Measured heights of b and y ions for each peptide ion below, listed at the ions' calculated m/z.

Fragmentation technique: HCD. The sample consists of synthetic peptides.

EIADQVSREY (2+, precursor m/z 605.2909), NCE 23
182.081 = 16% <y1>
243.134 = 33% <b2>
311.124 = 7% <y2>
314.171 = 8% <b3>
391.196 = 5% <y6++>
429.198 = 6% <b4>
448.709 = 6% <y7++>
450.233 = 2% <b8++>
467.225 = 19% <y3>
484.228 = 14% <y8++>
514.754 = 13% <b9++>
540.770 = 3% <y9++>
554.257 = 99% <y4>
557.257 = 7% <b5>
653.325 = 55% <y5>
656.325 = 10% <b6>
743.357 = 3% <b7>
781.384 = 31% <y6>
896.411 = 44% <y7>
899.458 = 13% <b8>
967.448 = 100% <y8>
1028.501 = 9% <b9>

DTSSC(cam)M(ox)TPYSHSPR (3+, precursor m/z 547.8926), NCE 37
175.119 = 7% <y1>
217.082 = 22% <b2>
248.635 = 5% <y4++>
272.172 = 22% <y2>
292.151 = 4% <y5++>
304.114 = 1% <b3>
359.204 = 30% <y3>
373.683 = 3% <y6++>
422.209 = 29% <y7++>
472.733 = 12% <y8++>
496.263 = 23% <y4>
546.251 = 8% <y9++>
583.295 = 34% <y5>
626.266 = 10% <y10++>
669.782 = 7% <y11++>
713.298 = 7% <y12++>
746.358 = 18% <y6>
843.411 = 100% <y7>
944.458 = 23% <y8>
1091.494 = 4% <y9>

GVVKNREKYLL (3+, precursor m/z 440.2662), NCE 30
132.102 = 44% <y1>
157.097 = 27% <b2>
245.186 = 12% <y2>
256.166 = 5% <b3>
456.275 = 15% <b8++>
468.269 = 11% <y7++>
532.317 = 52% <y8++>
537.806 = 22% <b9++>
581.851 = 100% <y9++>
594.348 = 51% <b10++>
935.531 = 6% <y7>

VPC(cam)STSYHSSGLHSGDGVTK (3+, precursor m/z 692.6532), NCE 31
147.113 = 36% <y1>
197.128 = 26% <b2>
248.160 = 49% <y2>
400.698 = 23% <y8++>
404.250 = 36% <y4>
572.783 = 23% <y12++>
576.299 = 13% <y6>
641.313 = 31% <y13++>
663.331 = 54% <y7>
722.844 = 21% <y14++>
766.360 = 18% <y15++>
800.390 = 44% <y8>
816.884 = 26% <y16++>
860.400 = 72% <y17++>
865.365 = 23% <b17++>
914.900 = 10% <b18++>
932.393 = 28% <b8>
940.416 = 100% <y18++>
988.942 = 46% <y19++>
1144.559 = 23% <y12>
1276.563 = 10% <b12>

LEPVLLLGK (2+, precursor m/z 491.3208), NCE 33
147.113 = 23% <y1>
204.134 = 63% <y2>
243.134 = 27% <b2>
317.218 = 100% <y3>
340.187 = 2% <b3>
430.302 = 94% <y4>
439.255 = 39% <b4>
552.339 = 35% <b5>
665.423 = 10% <b6>
868.550 = 52% <y8>

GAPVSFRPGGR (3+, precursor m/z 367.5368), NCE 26
129.066 = 7% <b2>
175.119 = 2% <y1>
325.187 = 24% <b4>
345.196 = 4% <y6++>
386.215 = 9% <y4>
388.712 = 100% <y7++>
438.246 = 79% <y8++>
486.772 = 82% <y9++>

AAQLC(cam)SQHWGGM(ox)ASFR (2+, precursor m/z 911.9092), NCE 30
143.081 = 16% <b2>
175.119 = 22% <y1>
271.140 = 100% <b3>
322.187 = 12% <y2>
384.224 = 26% <b4>
409.219 = 15% <y3>
480.257 = 14% <y4>
532.740 = 2% <y9++>
544.255 = 10% <b5>
631.287 = 8% <b6>
684.313 = 4% <y6>
720.301 = 15% <y12++>
741.335 = 56% <y7>
759.345 = 5% <b7>
776.843 = 16% <y13++>
840.872 = 4% <y14++>
896.404 = 33% <b8>
927.414 = 47% <y8>
1064.473 = 30% <y9>
1082.484 = 17% <b9>
1139.505 = 4% <b10>
1192.532 = 10% <y10>
1279.564 = 18% <y11>
1439.594 = 11% <y12>

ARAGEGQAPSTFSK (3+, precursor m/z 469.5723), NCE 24
228.146 = 2% <b2>
234.145 = 2% <y2>
271.638 = 3% <b6++>
333.676 = 56% <y6++>
335.667 = 25% <b7++>
369.195 = 7% <y7++>
371.186 = 12% <b8++>
381.213 = 2% <y3>
482.261 = 3% <y4>
485.247 = 11% <b5>
542.268 = 11% <b6>
569.293 = 11% <y5>
666.346 = 100% <y6>
670.327 = 45% <b7>
737.383 = 20% <y7>
741.364 = 24% <b8>

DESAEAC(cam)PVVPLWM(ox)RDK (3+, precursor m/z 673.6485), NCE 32
147.113 = 29% <y1>
245.077 = 59% <b2>
283.142 = 3% <y4++>
332.109 = 15% <b3>
376.181 = 4% <y5++>
481.250 = 19% <y7++>
530.784 = 11% <y8++>
532.189 = 4% <b5>
628.845 = 35% <y10++>
708.860 = 18% <y11++>
744.379 = 21% <y12++>
751.356 = 12% <y5>
808.900 = 15% <y13++>
844.418 = 8% <y14++>
864.440 = 6% <y6>
887.934 = 16% <y15++>
952.456 = 10% <y16++>
961.492 = 100% <y7>
1060.561 = 17% <y8>
1159.629 = 5% <y9>
1256.682 = 35% <y10>

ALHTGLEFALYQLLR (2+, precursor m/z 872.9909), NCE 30
175.119 = 9% <y1>
288.203 = 4% <y2>
322.187 = 58% <b3>
401.287 = 4% <y3>
423.235 = 25% <b4>
480.257 = 11% <b5>
529.346 = 7% <y4>
593.341 = 14% <b6>
692.409 = 11% <y5>
722.383 = 14% <b7>
780.930 = 100% <y13++>
805.493 = 11% <y6>
837.472 = 7% <y14++>
869.452 = 8% <b8>
876.530 = 16% <y7>
940.489 = 7% <b9>
1023.599 = 21% <y8>
1053.573 = 4% <b10>
1152.641 = 23% <y9>
1216.636 = 3% <b11>
1265.725 = 10% <y10>
1322.747 = 41% <y11>
1344.695 = 1% <b12>
1423.794 = 43% <y12>
1560.853 = 2% <y13>
1570.863 = 1% <b14>

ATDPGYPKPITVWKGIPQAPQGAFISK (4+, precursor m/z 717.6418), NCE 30
147.113 = 12% <y1>
173.092 = 22% <b2>
234.145 = 15% <y2>
288.119 = 8% <b3>
347.229 = 5% <y3>
424.237 = 100% <y8++>
442.193 = 3% <b5>
459.756 = 8% <y9++>
494.297 = 7% <y4>
543.303 = 5% <y15+++>
565.334 = 2% <y5>
572.311 = 15% <y11++>
605.257 = 15% <b6>
622.356 = 37% <y6>
674.367 = 2% <b19+++>
721.412 = 5% <y14++>
750.414 = 15% <y7>
777.919 = 2% <b14++>
806.430 = 7% <b15++>
814.451 = 3% <y15++>
847.467 = 86% <y8>
860.816 = 17% <y24+++>
862.972 = 7% <b16++>
911.499 = 7% <b17++>
918.504 = 15% <y9>
927.457 = 20% <b9>
975.528 = 7% <b18++>
1011.046 = 7% <b19++>
1019.578 = 7% <y19++>
1143.616 = 34% <y11>
1240.657 = 2% <b12>
1313.721 = 5% <y13>

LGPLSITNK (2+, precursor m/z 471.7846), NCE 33
147.113 = 13% <y1>
171.113 = 12% <b2>
261.156 = 16% <y2>
268.166 = 13% <b3>
362.203 = 34% <y3>
386.732 = 78% <y7++>
415.243 = 7% <y8++>
468.282 = 2% <b5>
475.287 = 16% <y4>
562.320 = 100% <y5>
675.404 = 49% <y6>
772.456 = 20% <y7>
829.478 = 42% <y8>

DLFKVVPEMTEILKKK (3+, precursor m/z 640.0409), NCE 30
147.113 = 24% <y1>
229.118 = 35% <b2>
275.208 = 18% <y2>
315.239 = 12% <y5++>
376.187 = 18% <b3>
379.760 = 6% <y6++>
400.239 = 6% <b7++>
403.303 = 18% <y3>
430.284 = 29% <y7++>
495.804 = 24% <y8++>
504.282 = 12% <b4>
516.387 = 29% <y4>
580.805 = 12% <b10++>
603.350 = 35% <b5>
608.852 = 100% <y10++>
629.471 = 41% <y5>
658.386 = 29% <y11++>
702.419 = 71% <b6>
707.921 = 35% <y12++>
758.513 = 29% <y6>
771.968 = 41% <y13++>
845.502 = 29% <y14++>
859.561 = 47% <y7>
886.505 = 18% <b15++>
928.514 = 47% <b8>
990.602 = 18% <y8>
1059.554 = 12% <b9>
1216.697 = 18% <y10>

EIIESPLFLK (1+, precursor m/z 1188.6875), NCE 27
243.134 = 7% <b2>
356.218 = 6% <b3>
407.265 = 12% <y3>
485.261 = 7% <b4>
572.293 = 23% <b5>
617.402 = 100% <y5>
669.345 = 11% <b6>
704.434 = 69% <y6>
782.429 = 19% <b7>
833.477 = 20% <y7>
929.498 = 52% <b8>
946.561 = 16% <y8>
1042.582 = 40% <b9>